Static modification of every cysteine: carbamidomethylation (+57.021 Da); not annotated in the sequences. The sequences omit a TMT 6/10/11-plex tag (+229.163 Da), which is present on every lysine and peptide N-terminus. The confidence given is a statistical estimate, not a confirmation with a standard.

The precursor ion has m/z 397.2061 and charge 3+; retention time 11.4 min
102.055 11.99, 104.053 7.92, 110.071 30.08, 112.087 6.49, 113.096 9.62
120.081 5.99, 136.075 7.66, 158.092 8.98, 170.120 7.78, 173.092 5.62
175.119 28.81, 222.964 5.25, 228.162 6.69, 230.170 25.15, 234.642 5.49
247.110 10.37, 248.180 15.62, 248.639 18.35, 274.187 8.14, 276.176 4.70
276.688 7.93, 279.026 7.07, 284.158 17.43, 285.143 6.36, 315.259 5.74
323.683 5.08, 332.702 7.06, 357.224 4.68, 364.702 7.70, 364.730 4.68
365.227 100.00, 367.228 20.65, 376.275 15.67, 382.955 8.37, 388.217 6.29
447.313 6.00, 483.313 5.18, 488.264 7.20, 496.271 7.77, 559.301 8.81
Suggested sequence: HEAAMM(+15.99)VR
Probability: 0.50
Other possibilities: HEAAM(+15.99)MVR - 0.50
Same sequence; the site is what is uncertain.
Protein: Ribonuclease Y (rny, A0A6P1ZJR1)
Taxon: Oceanidesulfovibrio marinus
Measured neutral mass: 1188.596 Da
Fragment assignments for the first candidate: imm. E (102.055) | imm. M (104.053) | imm. H (110.071) | imm. R-NH3 (112.087) | y1-NH3 (158.092) | y1 (175.119) | cleaved tag (230.170) | b2(2+) (248.639) | y2 (274.187) | b3(2+) (284.158) | y3-CH4SO (357.224) | b1 (367.228) | y4-CH4SO (488.264) | b2 (496.271) | y5-CH4SO (559.301)

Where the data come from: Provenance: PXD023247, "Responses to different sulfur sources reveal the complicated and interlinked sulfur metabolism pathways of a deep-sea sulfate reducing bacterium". Sample species: Oceanidesulfovibrio marinus. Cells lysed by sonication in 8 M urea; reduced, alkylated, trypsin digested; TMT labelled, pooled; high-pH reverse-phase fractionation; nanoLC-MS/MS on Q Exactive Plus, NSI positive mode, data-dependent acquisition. Recorded for this sample: run type: fraction series; strain: CS1; material: cells. Proteins were digested with trypsin. Spectra were acquired by HCD fragmentation; the instrument was Q Exactive Plus.